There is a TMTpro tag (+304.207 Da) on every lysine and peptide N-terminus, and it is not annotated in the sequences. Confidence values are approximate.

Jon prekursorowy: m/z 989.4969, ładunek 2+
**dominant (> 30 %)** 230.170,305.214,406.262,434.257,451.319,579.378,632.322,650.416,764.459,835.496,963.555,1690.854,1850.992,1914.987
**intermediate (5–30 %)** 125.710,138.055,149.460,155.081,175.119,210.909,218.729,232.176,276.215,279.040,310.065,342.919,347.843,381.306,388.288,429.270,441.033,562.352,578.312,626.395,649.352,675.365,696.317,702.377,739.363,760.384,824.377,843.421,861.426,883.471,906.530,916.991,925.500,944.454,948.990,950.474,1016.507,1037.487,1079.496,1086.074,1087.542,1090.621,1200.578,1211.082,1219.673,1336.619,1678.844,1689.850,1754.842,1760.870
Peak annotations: y_1 451.319; y_2 579.378; y_3 650.416; y_4 764.459; y_5 835.496; y_6 906.530; b_1 434.257; b_3 696.317; b_4 824.377; y_2-NH3 562.352; y_8-CH4SO 1090.621; b_3-CH4SO 632.322; b_4-CH4SO 760.384; b_5-CH4SO 861.426; b_7-CH4SO 1079.496; a_1 406.262; cleaved tag 305.214
Call: EM[Oxidation]DQTM[Oxidation]AANAQK (almost certain, 99%)
Mods: oxidation on M2 and oxidation on M6
Calculated monoisotopic mass: 1976.9793 Da
Protein match: UMP-CMP kinase (Cmpk1, Q9DBP5)
Protein positions: 75-86
Organism: Mus musculus

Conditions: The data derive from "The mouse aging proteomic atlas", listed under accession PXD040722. Sample origin: Mus musculus. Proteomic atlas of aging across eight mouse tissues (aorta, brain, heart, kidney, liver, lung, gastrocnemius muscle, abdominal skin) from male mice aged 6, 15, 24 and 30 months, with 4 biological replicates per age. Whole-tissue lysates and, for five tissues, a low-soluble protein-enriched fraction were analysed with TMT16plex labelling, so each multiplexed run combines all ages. Sample conditions: strain: C57BL/6J; genotype: wild type; mixed in run: ages 6, 15, 24 and 30 months. Proteolysis was carried out with trypsin. The data come from Orbitrap Fusion Lumos.